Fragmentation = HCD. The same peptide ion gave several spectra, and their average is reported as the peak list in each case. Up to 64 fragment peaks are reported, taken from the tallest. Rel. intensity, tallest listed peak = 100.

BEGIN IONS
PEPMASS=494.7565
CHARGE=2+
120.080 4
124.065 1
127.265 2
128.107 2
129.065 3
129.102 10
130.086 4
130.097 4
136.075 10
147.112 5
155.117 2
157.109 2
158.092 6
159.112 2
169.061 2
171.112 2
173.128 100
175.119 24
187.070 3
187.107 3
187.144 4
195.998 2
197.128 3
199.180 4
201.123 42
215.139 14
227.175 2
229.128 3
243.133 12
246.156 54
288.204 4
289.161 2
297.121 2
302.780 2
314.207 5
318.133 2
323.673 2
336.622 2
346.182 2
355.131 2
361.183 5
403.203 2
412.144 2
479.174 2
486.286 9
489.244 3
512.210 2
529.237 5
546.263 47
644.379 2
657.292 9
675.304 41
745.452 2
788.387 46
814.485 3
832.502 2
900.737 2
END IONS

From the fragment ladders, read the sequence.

The precursor ion at m/z 494.7565 carries charge 2+, so its neutral mass is 987.498 Da.

y series read C-terminus first; origin at water plus a proton (19.018):
y1 175.119: +156.101 = R
y2 246.156: +71.037 = A
y3 361.183: +115.027 = D
y4 489.244: +128.061 = Q
y5 546.263: +57.019 = G
y6 675.304: +129.041 = E
y7 788.387: +113.083 = L/I
From the last y ion up to MH+: 200.12 = a mass that would fit L/I + S, or T + V

For the b series, read from the N-terminus and start from a proton (1.007):
b2 201.123: +200.116 = a mass that would fit L/I + S, or T + V
b3 314.207: +113.084 = L/I

Putting the steps together: (200.116 Da)LEGQDAR. This is not a full sequence. L stands for leucine or isoleucine, which have the same mass.

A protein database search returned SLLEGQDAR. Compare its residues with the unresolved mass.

- SL: calculated 200.116, observed 200.116
The peptide's calculated mass is 987.499 Da.

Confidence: 99%
Peak labels: 173.128 [a2], 246.156 [y2], 546.263 [y5], 788.387 [y7], 201.123 [b2], 675.304 [y6], 175.119 [y1], 215.139 [int(LE-CO)], 243.133 [int(LE)], 657.292 [y6-H2O], 158.092 [y1-NH3], 361.183 [y3], 529.237 [y5-NH3], 314.207 [b3], 199.180 [int(LL-CO)], 229.128 [y2-NH3], 489.244 [y4], 187.070 [int(EG)], 169.061 [int(EG-H2O)], 157.109 [y1-H2O], 227.175 [int(LL)]